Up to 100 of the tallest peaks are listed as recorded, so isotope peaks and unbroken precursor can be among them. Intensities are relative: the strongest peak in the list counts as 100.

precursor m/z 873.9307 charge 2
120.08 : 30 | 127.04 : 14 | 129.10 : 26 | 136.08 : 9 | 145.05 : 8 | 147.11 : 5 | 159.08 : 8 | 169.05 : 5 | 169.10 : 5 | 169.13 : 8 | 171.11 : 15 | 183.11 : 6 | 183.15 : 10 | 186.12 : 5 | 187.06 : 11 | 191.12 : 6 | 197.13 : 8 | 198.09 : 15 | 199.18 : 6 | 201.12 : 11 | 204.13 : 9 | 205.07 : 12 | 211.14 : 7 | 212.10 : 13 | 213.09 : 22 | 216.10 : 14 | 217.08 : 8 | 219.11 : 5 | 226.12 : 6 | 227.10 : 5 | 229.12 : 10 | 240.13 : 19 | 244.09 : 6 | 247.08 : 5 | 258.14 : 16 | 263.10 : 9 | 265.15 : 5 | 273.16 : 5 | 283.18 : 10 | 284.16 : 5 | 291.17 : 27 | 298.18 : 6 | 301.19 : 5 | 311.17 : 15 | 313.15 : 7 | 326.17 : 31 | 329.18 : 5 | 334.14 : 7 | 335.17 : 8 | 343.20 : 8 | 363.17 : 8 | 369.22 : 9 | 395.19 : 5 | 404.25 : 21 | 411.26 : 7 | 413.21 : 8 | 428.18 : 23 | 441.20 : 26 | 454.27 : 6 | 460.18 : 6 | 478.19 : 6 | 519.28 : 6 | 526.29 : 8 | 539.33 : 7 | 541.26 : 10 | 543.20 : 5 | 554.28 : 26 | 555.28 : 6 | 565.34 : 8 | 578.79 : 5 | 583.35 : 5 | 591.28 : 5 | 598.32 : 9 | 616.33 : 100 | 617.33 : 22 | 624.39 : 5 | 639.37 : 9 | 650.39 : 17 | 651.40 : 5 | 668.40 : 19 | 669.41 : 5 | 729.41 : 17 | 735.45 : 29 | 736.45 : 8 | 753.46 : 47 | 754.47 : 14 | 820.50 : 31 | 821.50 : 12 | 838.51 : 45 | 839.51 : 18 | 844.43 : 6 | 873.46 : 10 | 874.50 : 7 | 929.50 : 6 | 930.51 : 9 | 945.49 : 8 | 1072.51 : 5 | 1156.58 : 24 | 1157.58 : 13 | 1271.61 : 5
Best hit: IGSAFDPNTDIPDLSGK
Chance of being right: 99%
Chemical formula: C76H119N19O28; Mass error: -0.2 ppm; Matched intensity: 45%; Cleavages seen: 14 of 16; Source protein: NAD(P)-binding protein (AA0117_g12510, A0A177E3X7); Position in protein: 8-24; Observed mass: 1745.847 Da; Termini: one end was not made by the enzyme
Labelled peaks: [(616.33, "y6"), (326.17, "int DIP"), (120.08, "immonium F"), (291.17, "y3"), (129.10, "y1-H2O"), (441.20, "int DIPD"), (1156.58, "y11"), (428.18, "int DPNT"), (617.33, "y6 M+1"), (404.25, "y4"), (240.13, "b3-H2O"), (729.41, "y7"), (258.14, "b3"), (198.09, "int GSA-H2O"), (171.11, "b2"), (311.17, "b4-H2O"), (216.10, "int GSA"), (1157.58, "y11 M+1"), (541.26, "int PNTDI"), (598.32, "y6-H2O"), (204.13, "y2"), (945.49, "y9"), (363.17, "int GSAF"), (313.15, "int PNT"), (334.14, "int AFD"), (844.43, "y8"), (519.28, "y5"), (186.12, "y2-H2O"), (591.28, "b6"), (301.19, "a4"), (329.18, "b4"), (147.11, "y1"), (578.79, "y11 2+"), (273.16, "y3-H2O"), (1271.61, "y12")]

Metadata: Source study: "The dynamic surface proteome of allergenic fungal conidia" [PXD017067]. Experimental condition: organism: Alternaria alternata; material: resting conidia. Enzyme used for proteolysis: trypsin. MS instrument: Q Exactive.